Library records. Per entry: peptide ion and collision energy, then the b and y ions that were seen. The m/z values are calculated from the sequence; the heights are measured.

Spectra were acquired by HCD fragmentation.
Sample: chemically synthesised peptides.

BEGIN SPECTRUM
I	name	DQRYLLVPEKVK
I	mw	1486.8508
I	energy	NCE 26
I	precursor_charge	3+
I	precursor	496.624
#m/z	интенсивность	отнесение
147.113	30	y1
300.689	430	y5^2
338.674	70	b5^2
350.224	50	y6^2
374.276	20	y3
395.216	160	b6^2
444.751	60	b7^2
503.319	30	y4
563.257	30	b4
600.372	1000	y5
676.341	180	b5
699.440	80	y6
789.425	510	b6
812.524	30	y7
888.494	140	b7
END SPECTRUM

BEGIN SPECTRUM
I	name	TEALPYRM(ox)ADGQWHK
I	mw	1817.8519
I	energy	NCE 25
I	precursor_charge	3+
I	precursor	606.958
#m/z	интенсивность	отнесение
147.113	30	y1
231.098	390	b2
284.172	30	y2
302.135	410	b3
328.169	10	y5^2
415.219	60	b4
416.222	10	b7^2
572.769	10	y9^2
654.301	20	y10^2
655.331	50	y5
702.828	1000	y11^2
759.370	220	y12^2
770.358	60	y6
794.888	900	y13^2
859.409	60	y14^2
END SPECTRUM

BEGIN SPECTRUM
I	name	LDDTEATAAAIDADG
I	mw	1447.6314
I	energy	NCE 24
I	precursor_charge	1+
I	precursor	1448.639
#m/z	интенсивность	отнесение
817.357	350	b8
888.395	590	b9
959.432	1000	b10
1072.516	710	b11
1187.543	320	b12
1258.580	310	b13
1373.607	260	b14
END SPECTRUM

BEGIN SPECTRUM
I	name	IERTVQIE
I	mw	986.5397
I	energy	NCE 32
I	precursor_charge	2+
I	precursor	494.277
#m/z	интенсивность	отнесение
148.060	310	y1
243.134	30	b2
261.145	190	y2
300.179	30	b5^2
364.208	150	b6^2
399.235	30	b3
420.751	10	b7^2
500.283	40	b4
599.351	260	b5
727.410	1000	b6
745.420	50	y6
840.494	150	b7
874.463	50	y7
END SPECTRUM

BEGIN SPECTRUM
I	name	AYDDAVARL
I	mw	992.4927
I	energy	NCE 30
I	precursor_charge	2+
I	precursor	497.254
#m/z	интенсивность	отнесение
132.102	160	y1
235.108	220	b2
288.203	40	y2
350.135	80	b3
359.240	180	y3
458.309	210	y4
461.735	30	y8^2
465.162	40	b4
529.346	260	y5
536.199	20	b5
644.373	350	y6
759.400	1000	y7
922.463	40	y8
END SPECTRUM

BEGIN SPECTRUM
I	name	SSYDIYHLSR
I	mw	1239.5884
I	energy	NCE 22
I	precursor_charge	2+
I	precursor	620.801
#m/z	интенсивность	отнесение
175.071	150	b2
175.119	100	y1
262.151	260	y2
375.235	180	y3
394.724	70	y6^2
452.238	170	y7^2
453.162	450	b4
512.294	540	y4
533.769	960	y8^2
566.246	250	b5
577.285	250	y9^2
675.357	1000	y5
729.309	70	b6
788.441	340	y6
866.368	160	b7
903.468	480	y7
979.452	130	b8
1066.532	230	y8
END SPECTRUM

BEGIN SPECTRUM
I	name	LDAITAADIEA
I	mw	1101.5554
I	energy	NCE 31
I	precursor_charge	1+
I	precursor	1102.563
#m/z	интенсивность	отнесение
219.098	30	y2
229.118	210	b2
300.155	1000	b3
332.182	30	y3
413.239	260	b4
514.287	220	b5
585.324	300	b6
656.361	200	b7
690.330	40	y7
771.388	410	b8
884.472	30	b9
END SPECTRUM

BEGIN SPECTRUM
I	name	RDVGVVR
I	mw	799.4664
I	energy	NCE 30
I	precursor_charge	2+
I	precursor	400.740
#m/z	интенсивность	отнесение
175.119	1000	y1
272.135	180	b2
274.187	60	y2
428.225	170	b4
430.277	160	y4
527.294	690	b5
529.346	520	y5
626.362	430	b6
644.373	390	y6
END SPECTRUM

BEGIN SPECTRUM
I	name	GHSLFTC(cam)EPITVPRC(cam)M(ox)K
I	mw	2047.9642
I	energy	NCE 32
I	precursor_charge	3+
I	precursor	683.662
#m/z	интенсивность	отнесение
147.113	40	y1
195.088	1000	b2
282.120	280	b3
322.164	50	b6^2
354.170	110	y5^2
395.204	50	b4
515.227	60	b9^2
542.272	170	b5
559.296	320	y9^2
643.320	630	b6
703.833	40	y11^2
707.333	800	y5
803.350	120	b7
806.401	220	y6
827.891	60	y13^2
884.433	120	y14^2
907.449	840	y7
927.949	210	y15^2
932.393	560	b8
1020.533	160	y8
1117.586	550	y9
END SPECTRUM

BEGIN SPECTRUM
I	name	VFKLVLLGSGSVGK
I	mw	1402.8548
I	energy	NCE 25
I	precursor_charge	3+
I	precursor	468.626
#m/z	интенсивность	отнесение
204.134	60	y2
247.144	30	b2
267.648	40	y6^2
296.158	30	y7^2
303.203	30	y3
350.741	70	b6^2
352.701	90	y8^2
375.239	10	b3
390.235	30	y4
407.283	20	b7^2
409.243	10	y9^2
447.256	160	y5
488.323	60	b4
534.288	180	y6
579.366	100	y12^2
587.392	160	b5
591.310	1000	y7
652.900	90	y13^2
700.476	440	b6
704.394	210	y8
813.560	30	b7
817.478	20	y9
870.581	10	b8
1029.630	10	y11
END SPECTRUM

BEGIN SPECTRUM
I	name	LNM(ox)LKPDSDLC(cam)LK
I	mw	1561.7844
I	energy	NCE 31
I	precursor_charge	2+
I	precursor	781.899
#m/z	интенсивность	отнесение
147.113	100	y1
228.134	200	b2
260.197	80	y2
375.170	380	b3
420.228	130	y3
474.229	30	y8^2
488.254	100	b4
515.747	30	b9^2
533.312	100	y4
538.276	20	y9^2
616.349	20	b5
668.336	80	y11^2
725.357	70	y12^2
735.371	140	y6
828.428	30	b7
850.398	50	y7
947.450	1000	y8
1030.487	40	b9
1075.545	180	y9
1143.571	30	b10
1188.629	90	y10
1303.602	30	b11
END SPECTRUM

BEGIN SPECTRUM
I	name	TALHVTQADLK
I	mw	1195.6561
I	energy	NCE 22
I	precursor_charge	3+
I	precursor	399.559
#m/z	интенсивность	отнесение
147.113	110	y1
173.092	290	b2
212.121	10	b4^2
260.197	590	y2
261.655	30	b5^2
312.179	40	b6^2
338.187	30	y6^2
375.224	50	y3
376.208	50	b7^2
387.721	10	y7^2
411.727	20	b8^2
423.235	100	b4
446.261	160	y4
456.251	350	y8^2
469.241	70	b9^2
512.793	1000	y9^2
522.303	70	b5
548.311	780	y10^2
574.320	100	y5
623.351	50	b6
675.367	190	y6
751.410	30	b7
774.436	200	y7
822.447	10	b8
911.495	20	y8
937.474	20	b9
END SPECTRUM

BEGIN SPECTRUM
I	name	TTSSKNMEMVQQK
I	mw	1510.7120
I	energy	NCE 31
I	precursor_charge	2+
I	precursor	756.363
#m/z	интенсивность	отнесение
147.113	290	y1
203.103	330	b2
275.171	370	y2
377.167	40	b4
403.230	350	y3
502.298	280	y4
505.262	140	b5
505.718	30	b9^2
568.284	110	y9^2
611.800	250	y10^2
619.305	180	b6
633.339	330	y5
655.316	810	y11^2
683.310	50	b12^2
705.839	300	y12^2
750.345	120	b7
762.381	340	y6
879.388	260	b8
893.422	350	y7
1007.465	1000	y8
1010.428	330	b9
1109.497	390	b10
1135.560	240	y9
1222.592	180	y10
1237.555	230	b11
1309.624	290	y11
1365.614	50	b12
END SPECTRUM